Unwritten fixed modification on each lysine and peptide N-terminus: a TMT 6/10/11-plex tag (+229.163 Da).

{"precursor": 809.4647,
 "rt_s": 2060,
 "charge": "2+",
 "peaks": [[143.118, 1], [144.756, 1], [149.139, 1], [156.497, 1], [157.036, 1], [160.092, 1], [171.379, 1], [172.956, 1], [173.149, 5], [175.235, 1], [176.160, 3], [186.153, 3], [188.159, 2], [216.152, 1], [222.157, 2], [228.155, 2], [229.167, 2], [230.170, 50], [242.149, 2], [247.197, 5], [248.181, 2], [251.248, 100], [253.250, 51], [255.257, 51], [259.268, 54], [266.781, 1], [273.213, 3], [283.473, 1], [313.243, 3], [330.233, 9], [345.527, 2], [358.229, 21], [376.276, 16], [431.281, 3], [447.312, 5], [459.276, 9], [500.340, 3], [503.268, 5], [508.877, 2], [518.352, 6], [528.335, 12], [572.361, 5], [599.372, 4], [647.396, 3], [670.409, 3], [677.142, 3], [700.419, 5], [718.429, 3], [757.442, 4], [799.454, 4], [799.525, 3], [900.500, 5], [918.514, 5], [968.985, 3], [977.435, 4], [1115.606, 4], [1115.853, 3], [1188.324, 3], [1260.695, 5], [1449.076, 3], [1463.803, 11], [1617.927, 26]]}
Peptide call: QTIQGEEQVK (confidence 0.98)
Formula: C64[13C]8H122N16[15N]2O23
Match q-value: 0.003
Taxon: Pisum sativum
Residues the ladder does not order: E6-V9
Identified fragments: 230.170 -> intact tag, 330.233 -> a1, 358.229 -> b1, 376.276 -> y1, 431.281 -> a2, 459.276 -> b2, 572.361 -> b3, 700.419 -> b4, 757.442 -> b5, 900.500 -> y6-18, 918.514 -> y6, 1260.695 -> y9, 1617.927 -> precursor

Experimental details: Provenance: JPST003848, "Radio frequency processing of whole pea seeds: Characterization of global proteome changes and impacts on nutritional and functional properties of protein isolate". The origin of the sample is Lathyrus oleraceus subsp. oleraceus. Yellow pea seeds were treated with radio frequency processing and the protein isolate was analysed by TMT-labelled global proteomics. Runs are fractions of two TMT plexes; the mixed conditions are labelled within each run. The sample: material: seed protein isolate. Cleavage enzyme: trypsin. Mass spectrometer: Q Exactive.